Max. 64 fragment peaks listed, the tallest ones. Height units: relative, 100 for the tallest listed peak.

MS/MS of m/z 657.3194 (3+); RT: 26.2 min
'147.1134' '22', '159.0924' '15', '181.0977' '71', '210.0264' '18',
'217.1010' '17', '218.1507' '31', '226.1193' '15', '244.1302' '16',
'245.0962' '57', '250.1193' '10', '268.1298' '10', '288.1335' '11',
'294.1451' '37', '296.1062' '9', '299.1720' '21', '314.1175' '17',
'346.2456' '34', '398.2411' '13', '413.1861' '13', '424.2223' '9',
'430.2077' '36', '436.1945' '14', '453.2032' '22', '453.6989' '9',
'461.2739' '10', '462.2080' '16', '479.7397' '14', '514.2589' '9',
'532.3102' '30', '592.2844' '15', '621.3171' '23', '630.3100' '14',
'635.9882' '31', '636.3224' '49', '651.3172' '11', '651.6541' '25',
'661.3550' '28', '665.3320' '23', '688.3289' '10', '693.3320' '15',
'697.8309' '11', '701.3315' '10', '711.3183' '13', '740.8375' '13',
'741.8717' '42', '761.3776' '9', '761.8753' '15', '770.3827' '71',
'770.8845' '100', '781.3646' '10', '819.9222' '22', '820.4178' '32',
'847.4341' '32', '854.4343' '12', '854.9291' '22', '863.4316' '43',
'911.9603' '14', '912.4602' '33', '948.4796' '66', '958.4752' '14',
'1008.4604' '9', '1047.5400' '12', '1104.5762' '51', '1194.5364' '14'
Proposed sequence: M(+15.99)PSVGPGSHGVTWEADKAK
Posterior probability: 99%
Modified residues: oxidation on M1; Monoisotopic mass: 1968.9364 Da; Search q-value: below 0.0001; Measured neutral mass: 1968.936 Da; Order not shown by the fragments: P6-S8
What each peak is: y1 147.1134, imm. W 159.0924, b2-CH4SO 181.0977, a2 217.1010, y2 218.1507, internal DK 244.1302, b2 245.0962, b3-CH4SO 268.1298, internal TW 288.1335, b3-H2O 314.1175, y3 346.2456, b4-H2O 413.1861, y7^2+ 424.2223, internal PGSHG 436.1945, b10-H2O^2+ 453.2032, y4 461.2739, b10^2+ 462.2080, y5 532.3102, y11^2+ 621.3171, prec-CH4SO^3+ 635.9882, prec-CH4SO^3+ isotope 636.3224, prec-H2O^3+ 651.3172, prec-H2O^3+ isotope 651.6541, y6 661.3550, b8-CH4SO 665.3320, b8-H2O 711.3183, y14^2+ 741.8717, y15-H2O^2+ 761.3776, y15-NH3^2+ 761.8753, y15^2+ 770.3827, y15^2+ isotope 770.8845, y16^2+ 819.9222, y16^2+ isotope 820.4178, y7 847.4341, y17-H2O^2+ 854.4343, y17-NH3^2+ 854.9291, y17^2+ 863.4316, y18^2+ 911.9603, y8 948.4796, b11-CH4SO 958.4752, y9 1047.5400, y10 1104.5762

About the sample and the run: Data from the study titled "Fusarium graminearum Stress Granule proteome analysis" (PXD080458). This one is from Fusarium graminearum. Sample conditions: extract: stress granule-enriched fraction. Cleaved with trypsin. Analysis was carried out on Q Exactive.